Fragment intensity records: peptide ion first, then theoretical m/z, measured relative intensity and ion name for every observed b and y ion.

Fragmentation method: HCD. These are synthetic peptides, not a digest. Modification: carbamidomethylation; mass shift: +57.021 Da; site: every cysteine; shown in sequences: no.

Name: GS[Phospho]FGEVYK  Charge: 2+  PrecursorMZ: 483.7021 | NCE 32
147.113	519	y_1
225.027	20	b_2
310.176	509	y_2
371.692	20	y_6²⁺
409.245	170	y_3
538.287	90	y_4
595.309	999	y_5
742.377	100	y_6

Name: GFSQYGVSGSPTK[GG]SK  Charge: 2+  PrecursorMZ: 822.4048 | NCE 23
205.097	90	b_2
234.145	130	y_2
292.129	70	b_3
420.188	90	b_4
583.251	190	b_5
640.273	70	b_6
674.383	270	y_5
676.844	150	y_12²⁺
720.360	310	y_13²⁺
739.341	230	b_7
761.415	150	y_6
818.437	440	y_7
826.373	120	b_8
905.469	999	y_8
1004.537	170	y_9
1061.559	949	y_10
1224.622	360	y_11
1410.665	70	b_13

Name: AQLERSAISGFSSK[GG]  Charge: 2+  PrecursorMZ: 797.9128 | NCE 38
200.103	310	b_2
261.156	999	y_1
313.187	80	b_3
348.188	699	y_2
435.220	200	y_3
442.230	40	b_4
582.288	50	y_4
598.331	180	b_5
685.363	140	b_6
726.342	40	y_6
756.400	290	b_7
869.484	280	b_8
956.516	150	b_9
1013.537	529	b_10
1153.596	50	y_10
1160.606	220	b_11
1247.638	190	b_12
1282.639	50	y_11
1334.670	90	b_13
1395.723	80	y_12

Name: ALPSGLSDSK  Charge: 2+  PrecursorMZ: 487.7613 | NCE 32
147.113	40	y_1
185.128	120	b_2
234.145	390	y_2
349.172	30	y_3
395.701	999	y_8²⁺
436.204	100	y_4
549.288	30	y_5
606.309	290	y_6
693.341	539	y_7
790.394	579	y_8

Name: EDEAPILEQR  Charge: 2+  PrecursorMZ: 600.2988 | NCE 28
175.119	20	y_1
245.077	90	b_2
303.178	70	y_2
374.119	140	b_3
378.224	330	y_6²⁺
413.743	40	y_7²⁺
432.220	110	y_3
445.157	40	b_4
545.304	190	y_4
658.388	70	y_5
755.441	999	y_6
826.478	140	y_7
955.521	70	y_8

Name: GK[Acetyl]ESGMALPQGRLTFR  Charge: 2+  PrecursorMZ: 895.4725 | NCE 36
175.119	949	y_1
228.134	999	b_2
322.187	100	y_2
357.177	410	b_3
423.235	60	y_3
487.780	260	y_8²⁺
536.319	270	y_4
544.322	90	y_9²⁺
632.271	80	b_6
673.872	90	y_12²⁺
703.308	230	b_7
717.388	929	y_13²⁺
781.909	230	y_14²⁺
974.553	529	y_8
1087.637	60	y_9
1468.758	70	b_14

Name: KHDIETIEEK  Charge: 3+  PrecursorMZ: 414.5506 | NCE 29
147.113	545	y_1
191.098	81	b_3²⁺
259.645	121	y_4²⁺
266.161	81	b_2
276.155	727	y_2
310.169	61	y_5²⁺
312.161	172	b_5²⁺
362.685	232	b_6²⁺
381.188	827	b_3
405.198	646	y_3
494.272	232	b_4
518.282	757	y_4
548.269	151	b_9²⁺
619.330	999	y_5
623.315	182	b_5
724.362	303	b_6
748.372	303	y_6

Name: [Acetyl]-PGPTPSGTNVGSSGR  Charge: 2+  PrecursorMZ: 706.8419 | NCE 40
175.119	829	y_1
197.092	140	b_2
232.140	80	y_2
294.145	120	b_3
319.172	90	y_3
406.204	100	y_4
463.226	390	y_5
509.749	100	y_11²⁺
562.294	150	y_6
676.337	130	y_7
777.385	140	y_8
834.406	320	y_9
921.438	460	y_10
1018.491	999	y_11
1119.539	80	y_12
1216.592	50	y_13
1273.613	170	y_14